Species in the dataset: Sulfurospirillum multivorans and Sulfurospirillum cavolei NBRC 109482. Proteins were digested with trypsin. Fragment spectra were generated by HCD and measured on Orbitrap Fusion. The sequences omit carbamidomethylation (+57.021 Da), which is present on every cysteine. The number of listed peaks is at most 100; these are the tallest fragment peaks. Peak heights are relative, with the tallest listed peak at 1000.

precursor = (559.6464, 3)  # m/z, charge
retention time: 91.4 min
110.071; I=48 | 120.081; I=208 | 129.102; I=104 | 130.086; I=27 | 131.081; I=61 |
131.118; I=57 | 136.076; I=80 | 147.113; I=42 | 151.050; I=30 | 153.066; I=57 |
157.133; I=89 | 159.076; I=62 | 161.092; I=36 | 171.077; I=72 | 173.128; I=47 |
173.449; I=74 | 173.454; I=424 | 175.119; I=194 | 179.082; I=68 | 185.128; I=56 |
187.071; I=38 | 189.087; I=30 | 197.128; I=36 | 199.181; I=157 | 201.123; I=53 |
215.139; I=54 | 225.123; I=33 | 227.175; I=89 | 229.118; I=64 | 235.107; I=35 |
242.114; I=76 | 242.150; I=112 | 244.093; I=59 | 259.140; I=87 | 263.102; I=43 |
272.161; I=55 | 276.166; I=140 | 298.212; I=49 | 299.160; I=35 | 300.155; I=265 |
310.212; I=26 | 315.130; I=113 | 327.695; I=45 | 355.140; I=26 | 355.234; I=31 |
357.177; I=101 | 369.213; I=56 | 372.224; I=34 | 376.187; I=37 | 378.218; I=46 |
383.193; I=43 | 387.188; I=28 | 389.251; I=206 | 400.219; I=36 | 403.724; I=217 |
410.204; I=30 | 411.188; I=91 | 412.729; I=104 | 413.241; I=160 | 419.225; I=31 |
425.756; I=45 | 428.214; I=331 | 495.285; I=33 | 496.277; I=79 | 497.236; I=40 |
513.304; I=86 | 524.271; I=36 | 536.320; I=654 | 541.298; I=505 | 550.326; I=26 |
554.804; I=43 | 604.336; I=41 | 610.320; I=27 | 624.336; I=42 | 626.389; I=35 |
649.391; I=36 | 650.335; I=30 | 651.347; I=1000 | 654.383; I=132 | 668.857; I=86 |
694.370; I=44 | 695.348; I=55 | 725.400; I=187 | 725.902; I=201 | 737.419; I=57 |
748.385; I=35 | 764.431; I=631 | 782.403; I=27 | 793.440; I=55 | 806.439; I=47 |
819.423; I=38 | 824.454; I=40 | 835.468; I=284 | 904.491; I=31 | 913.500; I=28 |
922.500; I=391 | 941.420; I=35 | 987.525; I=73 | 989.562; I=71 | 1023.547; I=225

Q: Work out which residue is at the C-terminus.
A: The residue is arginine (R).

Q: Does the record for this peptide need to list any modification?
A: No, none to report.

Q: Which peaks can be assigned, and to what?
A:
175.119 y1
276.166 y2
389.251 y3
536.320 y4
651.347 y5
764.431 y6
835.468 y7
922.500 y8
1023.547 y9
242.150 b2
357.177 b3
428.214 b4
541.298 b5
654.383 b6
913.500 b9
259.140 y2-NH3
372.224 y3-NH3
904.491 y8-H2O
225.123 b2-NH3
410.204 b4-H2O
411.188 b4-NH3
524.271 b5-NH3
737.419 b7-H2O
824.454 b8-H2O
400.219 a4
513.304 a5
626.389 a6
131.081 SA-CO internal
157.133 AL-CO internal
159.076 SA internal
161.092 TS-CO internal
171.077 TS-H2O internal
185.128 AL internal
187.071 DA internal
189.087 TS internal
197.128 IT-H2O internal
199.181 LI-CO internal
201.123 LD-CO internal
215.139 IT internal
227.175 LI internal
229.118 LD internal
235.107 DF-CO internal
244.093 QD internal
263.102 DF internal
272.161 SAL internal
298.212 ALI internal
300.155 DAL internal
315.130 QDA internal
376.187 LDF internal
387.188 SALD internal
413.241 DALI internal
120.081 immonium F

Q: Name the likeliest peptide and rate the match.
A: IQDALITSALDFITR
Conf.: near certain
Also possible: none

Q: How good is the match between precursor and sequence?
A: Taking 559.6454 as the calculated m/z, the error equals +1.7 ppm.

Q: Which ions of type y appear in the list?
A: y1, y2, y3, y4, y5, y6, y7, y8 and y9.

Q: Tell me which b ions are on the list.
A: b2, b3, b4, b5, b6 and b9.

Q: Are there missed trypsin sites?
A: No missed cleavages.